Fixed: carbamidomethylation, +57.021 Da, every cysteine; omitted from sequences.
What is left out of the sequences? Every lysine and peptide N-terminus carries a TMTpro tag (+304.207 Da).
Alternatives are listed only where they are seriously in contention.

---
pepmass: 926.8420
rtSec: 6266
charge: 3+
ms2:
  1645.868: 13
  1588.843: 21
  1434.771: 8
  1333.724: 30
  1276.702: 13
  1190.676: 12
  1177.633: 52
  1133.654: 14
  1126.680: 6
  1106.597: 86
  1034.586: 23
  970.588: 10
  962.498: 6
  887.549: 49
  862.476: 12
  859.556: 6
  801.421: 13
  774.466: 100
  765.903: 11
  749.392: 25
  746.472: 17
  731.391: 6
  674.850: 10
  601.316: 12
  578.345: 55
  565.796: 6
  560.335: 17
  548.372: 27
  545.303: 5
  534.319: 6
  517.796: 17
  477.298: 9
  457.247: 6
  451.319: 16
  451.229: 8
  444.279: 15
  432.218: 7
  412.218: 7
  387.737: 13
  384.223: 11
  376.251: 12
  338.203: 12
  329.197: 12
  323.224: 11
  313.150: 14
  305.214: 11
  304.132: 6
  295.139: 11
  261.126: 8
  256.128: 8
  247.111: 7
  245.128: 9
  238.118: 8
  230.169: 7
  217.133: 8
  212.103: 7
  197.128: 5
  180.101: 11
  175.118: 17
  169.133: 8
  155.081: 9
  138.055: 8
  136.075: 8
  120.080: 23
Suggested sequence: ATTPVIM[+15.9949]VGPGTGVAPFIGFIQER, 99%
PTMs: oxidation on M7; Theoretical neutral mass: 2777.5111 Da; Mass error: -2.5 ppm; Intensity explained: 75%; Backbone bonds with an ion: 18 of 23; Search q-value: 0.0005; From protein: NADPH--cytochrome P450 reductase (POR, P16435); Location: 524-547; Protein's organism: Homo sapiens; Precursor neutral mass: 2777.504 Da
Fragment matches: 774.466 b5, 1106.597 y9, 578.345 b3, 1177.633 y10, 887.549 b6, 1333.724 y12, 749.392 y6, 120.080 F immonium, 1034.586 b7, 1588.843 y15, 175.118 y1, 560.335 b3-H2O, 746.472 a5, 1133.654 b8, 313.150 internal GPGT, 1645.868 y16, 1276.702 y11, 862.476 y7, 1190.676 b9, 376.251 b1, 305.214 whole tag, 970.588 b7-CH4SO, 155.081 internal GP, 477.298 b2, 245.128 internal PF, 238.118 internal PGT-H2O, 217.133 internal PF-CO, 1434.771 y13, 261.126 internal IM[+15.9949], 169.133 internal PV-CO, 256.128 internal PGT, 412.218 internal PGTGV, 432.218 y3, 212.103 internal GPG, 247.111 internal M[+15.9949]V, 457.247 internal PVIM[+15.9949], 859.556 a6, 1126.680 b9-CH4SO, 304.132 internal M[+15.9949]VG, 197.128 internal PV, 545.303 y4

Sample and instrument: This sample is of Homo sapiens origin. Cleaved with trypsin. The spectra come from Orbitrap Exploris 480, and fragmentation was by HCD.